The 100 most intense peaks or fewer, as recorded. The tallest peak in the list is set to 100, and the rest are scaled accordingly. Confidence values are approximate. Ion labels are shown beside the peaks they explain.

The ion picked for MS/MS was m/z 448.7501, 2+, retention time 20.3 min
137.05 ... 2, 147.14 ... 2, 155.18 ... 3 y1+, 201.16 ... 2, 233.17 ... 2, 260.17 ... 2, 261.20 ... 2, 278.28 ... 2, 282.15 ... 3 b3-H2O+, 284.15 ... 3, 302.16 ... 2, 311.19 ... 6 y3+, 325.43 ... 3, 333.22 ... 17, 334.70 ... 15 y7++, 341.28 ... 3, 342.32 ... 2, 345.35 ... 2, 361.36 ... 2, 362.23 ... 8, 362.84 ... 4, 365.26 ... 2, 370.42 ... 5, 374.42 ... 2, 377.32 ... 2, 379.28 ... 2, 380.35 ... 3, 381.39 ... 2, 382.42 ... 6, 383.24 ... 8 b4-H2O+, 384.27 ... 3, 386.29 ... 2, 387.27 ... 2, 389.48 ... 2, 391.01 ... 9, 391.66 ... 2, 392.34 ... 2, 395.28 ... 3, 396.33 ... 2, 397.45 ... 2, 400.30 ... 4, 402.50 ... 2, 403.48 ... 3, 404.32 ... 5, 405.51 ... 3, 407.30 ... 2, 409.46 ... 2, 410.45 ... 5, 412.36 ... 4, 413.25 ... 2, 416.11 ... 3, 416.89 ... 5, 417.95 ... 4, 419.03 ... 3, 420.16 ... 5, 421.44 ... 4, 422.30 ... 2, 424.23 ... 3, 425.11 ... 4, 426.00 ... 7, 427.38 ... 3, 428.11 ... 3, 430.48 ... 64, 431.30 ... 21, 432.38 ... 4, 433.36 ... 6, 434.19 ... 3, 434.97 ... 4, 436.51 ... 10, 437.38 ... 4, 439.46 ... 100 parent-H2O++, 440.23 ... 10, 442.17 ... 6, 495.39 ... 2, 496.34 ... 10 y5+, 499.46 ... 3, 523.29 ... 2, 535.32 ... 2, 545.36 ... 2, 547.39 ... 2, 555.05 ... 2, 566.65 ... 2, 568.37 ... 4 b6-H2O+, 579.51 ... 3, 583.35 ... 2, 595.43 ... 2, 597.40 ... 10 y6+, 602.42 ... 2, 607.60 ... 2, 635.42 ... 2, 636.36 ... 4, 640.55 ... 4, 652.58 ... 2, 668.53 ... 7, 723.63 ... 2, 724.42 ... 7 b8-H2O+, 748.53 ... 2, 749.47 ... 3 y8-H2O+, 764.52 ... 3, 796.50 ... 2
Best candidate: EVATNAGVK(+8.01) (prob. 0.99)
Modifications: a heavy SILAC label on K9; Elemental formula: C31[13C]6H65N9[15N]2O14; Calculated mass: 895.4854 Da; Explained intensity: 31%; Backbone bonds with an ion: 5 of 8; From protein: Putative universal stress protein SAV1710 (SAV1710, Q99TF3); Organism: Staphylococcus aureus; Precursor neutral mass: 895.486 Da

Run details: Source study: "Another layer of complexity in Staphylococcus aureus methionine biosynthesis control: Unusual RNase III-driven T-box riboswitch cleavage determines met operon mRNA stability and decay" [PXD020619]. Sample origin: Staphylococcus aureus subsp. aureus str. Newman. The enzyme used for digestion was trypsin. How were the ions fragmented? By CID. Fragments were measured at unit resolution, so match them within 0.5 m/z.